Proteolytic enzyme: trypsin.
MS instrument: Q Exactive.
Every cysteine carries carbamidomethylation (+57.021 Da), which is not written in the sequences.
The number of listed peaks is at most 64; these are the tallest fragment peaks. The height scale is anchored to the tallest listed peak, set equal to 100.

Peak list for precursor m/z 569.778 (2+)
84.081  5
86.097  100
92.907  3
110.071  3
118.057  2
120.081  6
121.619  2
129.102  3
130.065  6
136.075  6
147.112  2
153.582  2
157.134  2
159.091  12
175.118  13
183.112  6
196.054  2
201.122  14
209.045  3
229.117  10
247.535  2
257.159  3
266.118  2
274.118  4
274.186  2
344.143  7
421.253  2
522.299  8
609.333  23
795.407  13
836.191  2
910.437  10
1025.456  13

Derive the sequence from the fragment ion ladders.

The precursor, m/z 569.778 with charge state 2+, has neutral mass 1137.541 Da.

y series (read from the C-terminus; start 19.018, water plus a proton):
y1 175.118: +156.100 = R
y2 274.186: +99.068 = V
y3 421.253: +147.067 = F
y4 522.299: +101.046 = T
y5 609.333: +87.034 = S
y6 795.407: +186.074 = W
y7 910.437: +115.030 = D
y8 1025.456: +115.019 = D
How far from the last y ion to MH+? 113.09 = L/I

From a start of one proton (1.007), the b ions read from the N-terminal end:
b2 229.117: +228.110 = tentatively D + L/I, or E + V, or M + P, order unknown
b3 344.143: +115.026 = D

We match the spectrum to IDDWSTFVR, calculated mass 1137.545 Da. The steps do not tell L from I, so the letters chosen there are not shown by the ladders.

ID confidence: 0.99
Identified fragments: y1 at 175.118, y2 at 274.186, y3 at 421.253, y4 at 522.299, y5 at 609.333, y6 at 795.407, y7 at 910.437, y8 at 1025.456, b2 at 229.117, b3 at 344.143, y2-NH3 at 257.159, a2 at 201.122, int. WS at 274.118, immonium L/I at 86.097, immonium F at 120.081, immonium W at 159.091